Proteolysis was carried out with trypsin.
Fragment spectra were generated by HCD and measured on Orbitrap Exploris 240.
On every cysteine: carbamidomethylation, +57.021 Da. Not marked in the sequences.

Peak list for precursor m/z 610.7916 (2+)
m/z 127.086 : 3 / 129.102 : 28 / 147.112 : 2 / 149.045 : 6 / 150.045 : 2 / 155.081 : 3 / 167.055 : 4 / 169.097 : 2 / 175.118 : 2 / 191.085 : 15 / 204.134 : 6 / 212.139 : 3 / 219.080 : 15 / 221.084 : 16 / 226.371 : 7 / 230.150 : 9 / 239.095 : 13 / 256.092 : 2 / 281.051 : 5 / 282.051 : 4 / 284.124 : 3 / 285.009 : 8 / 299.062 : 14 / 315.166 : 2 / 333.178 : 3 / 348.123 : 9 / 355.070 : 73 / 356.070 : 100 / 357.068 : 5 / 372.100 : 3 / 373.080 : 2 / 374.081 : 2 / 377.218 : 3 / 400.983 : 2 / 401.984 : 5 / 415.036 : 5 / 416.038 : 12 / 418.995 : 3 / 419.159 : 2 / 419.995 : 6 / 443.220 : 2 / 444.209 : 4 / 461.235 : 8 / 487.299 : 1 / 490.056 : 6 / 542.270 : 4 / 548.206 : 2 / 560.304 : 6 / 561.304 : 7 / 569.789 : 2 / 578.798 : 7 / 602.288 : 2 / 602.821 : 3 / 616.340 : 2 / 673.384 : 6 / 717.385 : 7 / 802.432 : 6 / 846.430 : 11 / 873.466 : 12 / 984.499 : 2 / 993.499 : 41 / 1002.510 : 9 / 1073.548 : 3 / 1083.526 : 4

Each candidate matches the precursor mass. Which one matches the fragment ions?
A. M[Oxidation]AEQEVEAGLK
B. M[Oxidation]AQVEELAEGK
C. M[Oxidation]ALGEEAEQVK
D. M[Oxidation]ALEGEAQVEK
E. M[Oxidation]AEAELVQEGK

E

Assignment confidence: 0.90
Peak assignments: y1-H2O = 129.102, a2 = 191.085, b2 = 219.080, y8 = 873.466, y9 = 1002.510, b3 = 348.123, y4 = 461.235, parent-CH4SO++ = 578.798, y6 = 673.384, y7 = 802.432, y2 = 204.134, y5 = 560.304, y4-NH3 = 444.209, b2-CH4SO = 155.081, y3 = 333.178, y10 = 1073.548, b3-CH4SO = 284.124, y9-H2O = 984.499, y3-H2O = 315.166, y1 = 147.112, b5 = 548.206, b4 = 419.159, parent-NH3++ = 602.288